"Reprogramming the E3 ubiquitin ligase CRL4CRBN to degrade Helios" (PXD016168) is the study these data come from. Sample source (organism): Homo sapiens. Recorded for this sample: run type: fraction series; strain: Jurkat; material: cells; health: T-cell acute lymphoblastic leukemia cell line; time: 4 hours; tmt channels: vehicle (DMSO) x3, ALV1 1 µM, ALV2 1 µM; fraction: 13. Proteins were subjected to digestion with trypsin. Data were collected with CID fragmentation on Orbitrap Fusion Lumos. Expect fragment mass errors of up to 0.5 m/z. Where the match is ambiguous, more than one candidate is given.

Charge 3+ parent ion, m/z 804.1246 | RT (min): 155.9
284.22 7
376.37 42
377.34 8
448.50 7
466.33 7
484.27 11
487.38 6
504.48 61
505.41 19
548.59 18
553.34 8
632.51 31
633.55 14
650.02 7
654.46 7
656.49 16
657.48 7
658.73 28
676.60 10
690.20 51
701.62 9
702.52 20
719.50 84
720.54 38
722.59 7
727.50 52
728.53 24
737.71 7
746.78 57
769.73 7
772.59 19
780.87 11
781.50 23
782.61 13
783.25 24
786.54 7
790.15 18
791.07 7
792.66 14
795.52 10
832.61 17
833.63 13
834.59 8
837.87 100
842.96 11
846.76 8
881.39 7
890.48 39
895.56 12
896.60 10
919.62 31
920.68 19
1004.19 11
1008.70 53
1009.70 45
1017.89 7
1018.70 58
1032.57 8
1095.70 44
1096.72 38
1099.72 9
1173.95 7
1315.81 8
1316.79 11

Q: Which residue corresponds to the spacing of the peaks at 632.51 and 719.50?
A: The gap amounts to 86.99; the matching residue is serine (S) at residue mass 87.03.

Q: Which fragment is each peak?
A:
- 376.37: y1 +K[+229.1629]
- 504.48: y2 +Q
- 632.51: y3 +Q
- 719.50: y4 +S
- 832.61: y5 +I
- 919.62: y6 +S
- 1032.57: y7 +L
- 1315.81: y10 +PDA
- 658.73: y10^2+
- 842.96: y14^2+
- 656.49: b4
- 727.50: b5 +A
- 895.56: b7 +PA
- 1008.70: b8 +L
- 1095.70: b9 +S
- 548.59: b9^2+
- 654.46: b11^2+ +PD
- 690.20: b12^2+ +A
- 746.78: b13^2+ +L
- 790.15: b14^2+ +S
- 846.76: b15^2+ +I
- 890.48: b16^2+ +S
- 487.38: y2-NH3
- 737.71: b13-H2O^2+
- 377.34: y1 13C
- 505.41: y2 13C
- 633.55: y3 13C
- 657.48: b4 13C
- 720.54: y4 13C
- 728.53: b5 13C
- 920.68: y6 13C
- 1096.72: b9 13C

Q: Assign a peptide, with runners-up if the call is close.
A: [+229.1629]-TPEVAPALSPDALSISQQK[+229.1629]
ID confidence: very strong, 99%

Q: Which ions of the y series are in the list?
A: y1, y2, y3, y4, y5, y6, y7, y10 and y14.

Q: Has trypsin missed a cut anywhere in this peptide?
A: None present.

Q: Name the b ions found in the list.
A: b4, b5, b7, b8, b9, b11, b12, b13, b14, b15 and b16.

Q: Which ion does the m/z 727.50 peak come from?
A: The peak at m/z 727.50 belongs to b5, i.e. the first 5 residues (TPEVA), charge 1+.